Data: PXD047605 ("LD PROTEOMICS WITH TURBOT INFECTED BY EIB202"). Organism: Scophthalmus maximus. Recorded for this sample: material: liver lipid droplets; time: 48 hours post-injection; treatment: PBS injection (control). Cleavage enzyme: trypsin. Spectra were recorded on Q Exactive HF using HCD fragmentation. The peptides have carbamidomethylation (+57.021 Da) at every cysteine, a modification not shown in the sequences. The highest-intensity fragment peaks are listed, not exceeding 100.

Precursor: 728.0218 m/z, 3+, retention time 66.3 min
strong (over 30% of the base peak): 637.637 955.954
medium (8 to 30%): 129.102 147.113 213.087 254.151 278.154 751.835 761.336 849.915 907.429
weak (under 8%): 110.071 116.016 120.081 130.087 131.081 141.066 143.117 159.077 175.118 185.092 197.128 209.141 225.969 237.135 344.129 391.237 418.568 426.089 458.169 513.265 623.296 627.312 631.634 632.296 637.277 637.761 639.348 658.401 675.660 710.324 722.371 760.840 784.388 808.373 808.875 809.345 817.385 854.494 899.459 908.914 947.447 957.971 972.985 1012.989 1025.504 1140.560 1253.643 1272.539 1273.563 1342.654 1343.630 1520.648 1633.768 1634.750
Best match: GTIPDMNSILDRDDFTIMK
Confidence: very high
Modifications: none; Monoisotopic mass: 2181.0446 Da; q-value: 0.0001
Assignments: 120.081: imm. F; 129.102: y1-H2O; 130.087: y1-NH3; 131.081: a2; 141.066: b2-H2O; 147.113: y1; 159.077: b2; 185.092: internal PD-CO; 213.087: internal PD; 254.151: b3-H2O; 278.154: y2; 344.129: internal PDM; 391.237: y3; 458.169: internal PDMN; 513.265: y8²⁺; 627.312: y10²⁺; 637.637: y16³⁺; 639.348: y5; 784.388: y13²⁺; 849.915: y14²⁺; 907.429: y15²⁺; 947.447: y16-NH3²⁺; 955.954: y16²⁺; 1025.504: y8